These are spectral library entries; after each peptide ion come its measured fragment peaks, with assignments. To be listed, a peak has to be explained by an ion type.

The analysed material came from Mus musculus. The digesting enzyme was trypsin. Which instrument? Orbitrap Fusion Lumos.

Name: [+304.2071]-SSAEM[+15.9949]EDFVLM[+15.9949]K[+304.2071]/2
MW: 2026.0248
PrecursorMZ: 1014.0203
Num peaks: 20
305.214 78 cleaved tag
392.246 53 b1
451.286 24 a2
451.320 100 y1
479.279 28 b2
522.321 19 a3
534.358 71 y2-CH4SO
550.315 38 b3
598.355 20 y2
647.442 73 y3-CH4SO
679.360 70 b4
711.438 18 y3
891.440 29 b6-CH4SO
1006.465 70 b7-CH4SO
1070.468 39 b7
1153.534 41 b8-CH4SO
1252.602 34 b9-CH4SO
1316.587 26 b9
1365.680 18 b10-CH4SO
1531.739 18 y10-NH3
Reliability: confident, 99%

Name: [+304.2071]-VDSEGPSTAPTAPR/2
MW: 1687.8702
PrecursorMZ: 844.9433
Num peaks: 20
175.119 12 y1
252.133 7 int(TAP-H2O)
255.145 14 y2-NH3
270.144 7 int(TAP)
272.171 19 y2
305.214 25 cleaved tag
343.207 12 y3
376.287 20 a1
404.282 28 b1
519.309 32 b2
524.284 12 y5-NH3
612.346 10 y6
735.382 23 b4
792.403 18 b5
835.934 9 precursor-H2O^2+
897.476 12 y9
954.499 57 y10
1148.575 13 b9
1170.574 100 y12
1285.599 35 y13
Reliability: confident, 99%

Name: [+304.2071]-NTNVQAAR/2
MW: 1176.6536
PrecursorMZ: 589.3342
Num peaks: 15
158.092 15 y1-NH3
175.118 100 y1
229.129 18 y2-NH3
246.155 33 y2
305.213 24 cleaved tag
419.256 23 b1
580.327 12 precursor-H2O^2+
634.346 71 b3
641.340 10 y6-NH3
658.361 15 y6
705.419 12 a4
733.415 46 b4
759.411 20 y7
861.475 24 b5
932.510 28 b6
Reliability: confident, 99%

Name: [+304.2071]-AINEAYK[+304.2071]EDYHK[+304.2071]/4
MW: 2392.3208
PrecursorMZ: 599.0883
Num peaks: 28
110.071 42 Imm-H
136.075 45 Imm-Y
301.129 11 int(YH)
305.214 35 cleaved tag
376.251 30 b1
451.319 100 y1
489.335 24 b2
554.643 7 y8^3+
588.378 97 y2
594.583 8 precursor-H2O^4+
603.378 32 b3
677.376 9 int(K[+304.2071]ED)
732.420 39 b4
751.440 48 y3
764.434 11 b8^2+
803.456 32 b5
831.458 7 y8^2+
840.442 12 int(YK[+304.2071]ED)
866.467 19 y4
966.519 8 b6
995.510 13 y5
1398.819 14 b7
1427.809 9 y6
1590.871 8 y7
1642.890 68 b9
1777.957 7 a10
1805.950 17 b10
1904.983 7 y10
Reliability: confident, 99%

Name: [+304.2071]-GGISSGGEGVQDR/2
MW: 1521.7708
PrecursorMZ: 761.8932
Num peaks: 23
158.092 9 y1-NH3
175.118 100 y1
244.092 7 int(QD)
273.119 8 y2-NH3
305.213 10 cleaved tag
362.236 13 b1
401.177 14 y3-NH3
419.256 19 b2
504.345 13 a3
532.341 27 b3
574.293 69 y5
619.372 13 b4
706.405 8 b5
817.377 10 y8
820.446 13 b7
904.413 11 y9
949.489 29 b8
991.442 31 y10
1006.510 31 b9
1077.580 9 a10
1104.531 9 y11
1105.575 11 b10
1161.545 13 y12
Reliability: confident, 99%